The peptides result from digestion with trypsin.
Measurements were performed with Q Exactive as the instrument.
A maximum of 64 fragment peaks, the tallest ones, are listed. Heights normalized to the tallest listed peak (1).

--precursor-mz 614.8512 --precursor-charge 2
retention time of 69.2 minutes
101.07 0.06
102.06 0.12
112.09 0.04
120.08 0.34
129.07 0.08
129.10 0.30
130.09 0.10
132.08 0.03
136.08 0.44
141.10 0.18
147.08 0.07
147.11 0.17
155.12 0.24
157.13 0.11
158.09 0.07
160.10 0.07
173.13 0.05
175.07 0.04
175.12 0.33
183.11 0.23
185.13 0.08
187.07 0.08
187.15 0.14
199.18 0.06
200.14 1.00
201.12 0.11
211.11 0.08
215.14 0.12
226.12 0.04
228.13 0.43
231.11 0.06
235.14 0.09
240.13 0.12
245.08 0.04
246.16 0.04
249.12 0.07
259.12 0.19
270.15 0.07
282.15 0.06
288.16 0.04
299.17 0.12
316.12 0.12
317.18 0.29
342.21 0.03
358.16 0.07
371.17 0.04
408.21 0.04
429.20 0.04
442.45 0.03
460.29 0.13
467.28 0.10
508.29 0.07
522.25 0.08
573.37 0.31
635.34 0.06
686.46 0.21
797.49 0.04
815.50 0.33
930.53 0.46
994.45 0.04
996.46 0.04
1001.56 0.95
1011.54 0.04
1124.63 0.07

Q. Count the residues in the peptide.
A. Residues: 11.

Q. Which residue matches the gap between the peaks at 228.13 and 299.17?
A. The gap comes to 71.04. The residue that fits is alanine (A), residue mass 71.04.

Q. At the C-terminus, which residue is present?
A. R = arginine.

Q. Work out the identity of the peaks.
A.
102.06	E immonium
112.09	R-NH3 immonium
157.13	internal-LA-CO
158.09	y1-NH3
175.12	y1
185.13	internal-LA
187.07	internal-AD
187.15	internal-IT-CO
200.14	a2
211.11	b2-NH3
215.14	internal-IT
228.13	b2
245.08	internal-DE
246.16	y2
282.15	b3-NH3
299.17	b3
316.12	internal-ADE
342.21	y3-NH3
358.16	internal-DEI
429.20	internal-LADE
460.29	y4
573.37	y5
686.46	y6
797.49	y7-H2O
815.50	y7
930.53	y8
1001.56	y9

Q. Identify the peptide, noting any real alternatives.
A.
#1 NLADEIITLAR [99%]